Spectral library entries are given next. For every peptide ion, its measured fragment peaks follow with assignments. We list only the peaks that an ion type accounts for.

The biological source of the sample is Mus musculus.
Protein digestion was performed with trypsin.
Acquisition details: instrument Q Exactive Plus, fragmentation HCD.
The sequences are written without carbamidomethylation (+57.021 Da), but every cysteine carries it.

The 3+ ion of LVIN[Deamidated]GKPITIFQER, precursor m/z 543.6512
1003.554/999 <y8>
185.164/636 <a2>
793.418/189 <y6>
213.159/189 <b2>
120.081/156 <immonium F>
579.286/141 <y4>
301.150/130 <int. N[Deamidated]GK>
652.352/117 <y11 2+>
186.123/98 <int. GK>
708.895/94 <y12 2+>
692.371/77 <y5>
906.501/66 <y7>
502.281/64 <y8 2+>
175.118/60 <y1>
183.149/57 <int. PI-CO>
414.235/56 <int. IN[Deamidated]GK>
432.219/37 <y3>
1303.700/33 <y11>
211.143/33 <int. PI>
986.530/33 <y8-NH3>
594.841/27 <y10 2+>
566.329/26 <y9 2+>
312.191/24 <int. PIT>
286.139/22 <int. IN[Deamidated]G>
Confidence: 99%